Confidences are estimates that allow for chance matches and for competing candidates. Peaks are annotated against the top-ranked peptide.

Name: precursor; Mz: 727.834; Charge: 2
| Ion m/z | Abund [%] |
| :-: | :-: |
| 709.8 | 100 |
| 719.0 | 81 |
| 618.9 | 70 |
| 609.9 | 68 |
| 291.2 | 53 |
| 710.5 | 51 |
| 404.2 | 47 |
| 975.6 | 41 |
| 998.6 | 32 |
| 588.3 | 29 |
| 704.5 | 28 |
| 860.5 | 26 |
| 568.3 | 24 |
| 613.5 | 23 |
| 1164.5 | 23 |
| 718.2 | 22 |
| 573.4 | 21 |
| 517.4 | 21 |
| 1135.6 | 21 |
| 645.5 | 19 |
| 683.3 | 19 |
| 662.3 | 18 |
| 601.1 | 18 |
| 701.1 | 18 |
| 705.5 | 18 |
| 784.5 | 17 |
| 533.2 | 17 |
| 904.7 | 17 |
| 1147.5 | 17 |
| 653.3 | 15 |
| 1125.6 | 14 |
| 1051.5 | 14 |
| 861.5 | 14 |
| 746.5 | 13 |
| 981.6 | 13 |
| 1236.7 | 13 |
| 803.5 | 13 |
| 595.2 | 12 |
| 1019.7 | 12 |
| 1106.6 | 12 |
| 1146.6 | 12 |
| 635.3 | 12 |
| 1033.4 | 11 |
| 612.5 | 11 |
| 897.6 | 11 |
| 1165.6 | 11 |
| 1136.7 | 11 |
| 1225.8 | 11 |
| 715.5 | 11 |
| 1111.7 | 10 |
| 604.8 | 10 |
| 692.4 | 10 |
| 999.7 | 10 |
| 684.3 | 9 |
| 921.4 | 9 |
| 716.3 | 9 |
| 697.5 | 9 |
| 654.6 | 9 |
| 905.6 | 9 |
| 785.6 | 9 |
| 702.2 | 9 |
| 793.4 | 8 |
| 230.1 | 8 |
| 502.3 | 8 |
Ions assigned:
  291.2 y3
  404.2 y4
  517.4 y5
  645.5 y6
  746.5 y7
  860.5 y8
  975.6 y9
  1135.6 y10
  568.3 y10^2
  1236.7 y11
  618.9 y11^2
  595.2 b5
  1051.5 b9
  1164.5 b10
  609.9 y11-H2O^2
  793.4 b7-NH3
  921.4 b8-NH3
  1033.4 b9-H2O
  1146.6 b10-H2O
  1147.5 b10-NH3
  719.0 p-H2O^2
  861.5 y8+i
  1136.7 y10+i
  1165.6 b10+i
Candidate peptides:
* MSTC[+57.0215]DNTQIIGSK (0.99)
Theoretical neutral mass: 1453.6541 Da; Matched intensity: 48%; Cleavages seen: 9 of 12; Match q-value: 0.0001; Residues the ladder does not order: M1-S2, G11-K13

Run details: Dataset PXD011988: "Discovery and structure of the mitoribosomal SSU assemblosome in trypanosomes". The analysed material came from Trypanosoma brucei brucei TREU927. Sample details: strain: TREU927; material: affinity-purified mitoribosomal small subunit assembly intermediate. The proteins had been digested by trypsin. Spectra were acquired on LTQ Orbitrap Elite. Fragment tolerance: 0.5 m/z.